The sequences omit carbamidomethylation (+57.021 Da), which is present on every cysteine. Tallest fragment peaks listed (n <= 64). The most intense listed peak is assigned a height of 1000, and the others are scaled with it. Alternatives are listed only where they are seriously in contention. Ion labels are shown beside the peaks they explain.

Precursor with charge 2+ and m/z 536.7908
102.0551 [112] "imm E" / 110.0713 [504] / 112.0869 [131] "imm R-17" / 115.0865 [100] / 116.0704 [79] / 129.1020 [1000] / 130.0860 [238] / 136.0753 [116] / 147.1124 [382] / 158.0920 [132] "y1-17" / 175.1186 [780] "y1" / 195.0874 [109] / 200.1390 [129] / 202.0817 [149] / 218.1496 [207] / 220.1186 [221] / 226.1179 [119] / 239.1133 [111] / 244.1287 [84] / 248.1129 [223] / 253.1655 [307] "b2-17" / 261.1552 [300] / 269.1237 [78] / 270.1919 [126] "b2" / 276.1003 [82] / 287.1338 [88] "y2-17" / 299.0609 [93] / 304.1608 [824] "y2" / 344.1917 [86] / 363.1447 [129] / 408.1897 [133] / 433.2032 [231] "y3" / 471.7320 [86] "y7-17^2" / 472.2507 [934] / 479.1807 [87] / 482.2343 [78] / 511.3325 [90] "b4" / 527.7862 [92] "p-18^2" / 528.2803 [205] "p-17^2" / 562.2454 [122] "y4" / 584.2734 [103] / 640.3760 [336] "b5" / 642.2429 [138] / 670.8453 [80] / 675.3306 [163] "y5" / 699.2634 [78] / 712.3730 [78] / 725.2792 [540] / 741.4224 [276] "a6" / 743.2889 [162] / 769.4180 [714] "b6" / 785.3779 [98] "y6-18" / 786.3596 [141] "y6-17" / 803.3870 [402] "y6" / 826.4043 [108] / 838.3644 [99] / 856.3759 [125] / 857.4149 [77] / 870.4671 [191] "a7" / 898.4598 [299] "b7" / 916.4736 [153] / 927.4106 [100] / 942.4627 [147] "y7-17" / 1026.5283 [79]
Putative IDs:
1) LRQLEEER, 99%
Chemical formula: C44H77N15O16 | Mass error: -0.2 ppm | Protein: Myosin-11 (MYH11, P35749) | Position in protein: 1338-1345 | Species: Homo sapiens | Measured neutral mass: 1071.567 Da | Stretches of unproven order: L1-R2

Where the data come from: The sample material stems from Homo sapiens. The sample: material: right atrium biopsy; clinical group: mitral valve regurgitation; fraction: 12. Protein digestion was performed with trypsin. Measured on Q Exactive (HCD).